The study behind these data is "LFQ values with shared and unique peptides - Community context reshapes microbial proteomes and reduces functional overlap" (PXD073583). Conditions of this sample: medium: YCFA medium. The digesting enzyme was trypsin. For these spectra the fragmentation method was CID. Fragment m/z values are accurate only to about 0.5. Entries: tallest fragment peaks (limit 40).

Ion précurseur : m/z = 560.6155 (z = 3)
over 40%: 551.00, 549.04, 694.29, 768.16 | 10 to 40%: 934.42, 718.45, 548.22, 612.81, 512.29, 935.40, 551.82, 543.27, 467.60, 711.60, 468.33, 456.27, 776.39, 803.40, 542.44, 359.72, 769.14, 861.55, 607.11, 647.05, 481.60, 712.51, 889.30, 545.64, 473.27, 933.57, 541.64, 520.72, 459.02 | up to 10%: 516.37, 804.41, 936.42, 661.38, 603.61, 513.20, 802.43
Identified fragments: 718.45 y6, 359.72 y6++, 612.81 y10++, 456.27 b4, 481.60 b8++
Interpretation: DKLVYNDNPTELMK
Chance of being right: 60%